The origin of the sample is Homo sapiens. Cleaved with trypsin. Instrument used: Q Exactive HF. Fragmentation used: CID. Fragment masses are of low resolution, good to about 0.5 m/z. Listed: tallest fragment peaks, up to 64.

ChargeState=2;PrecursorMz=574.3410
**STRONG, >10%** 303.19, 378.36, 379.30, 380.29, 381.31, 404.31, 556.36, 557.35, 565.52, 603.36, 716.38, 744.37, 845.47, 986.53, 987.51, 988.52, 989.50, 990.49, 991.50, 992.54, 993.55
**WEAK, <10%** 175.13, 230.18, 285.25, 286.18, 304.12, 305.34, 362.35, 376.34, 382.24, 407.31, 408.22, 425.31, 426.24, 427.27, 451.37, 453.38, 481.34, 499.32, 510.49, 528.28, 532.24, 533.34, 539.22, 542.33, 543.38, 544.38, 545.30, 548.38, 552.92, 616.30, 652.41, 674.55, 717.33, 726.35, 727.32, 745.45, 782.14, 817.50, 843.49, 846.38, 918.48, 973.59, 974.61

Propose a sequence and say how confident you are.
(tmtpro)-VQALEQR
Confidence in the match: 98%

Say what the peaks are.
- y1, 175.13
- y2-17, 286.18
- y2, 303.19
- a1, 376.34
- b1, 404.31
- y4-17, 528.28
- b2, 532.24
- b2+i, 533.34
- parent-18^2, 565.52
- b3, 603.36
- y5, 616.30
- b4, 716.38
- b4+i, 717.33
- y6-18, 726.35
- y6, 744.37
- y6+i, 745.45
- a5, 817.50
- b5, 845.47
- b5+i, 846.38
- b6, 973.59
- b6+i, 974.61

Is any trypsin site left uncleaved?
None present.

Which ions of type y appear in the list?
y1, y2, y5 and y6.

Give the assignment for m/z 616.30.
That peak, m/z 616.30, is y5: the last 5 residues (ALEQR), charge 1+.

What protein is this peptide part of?
Keratin, type II cytoskeletal 80 (KRT80, Q6KB66), residues 101 to 107.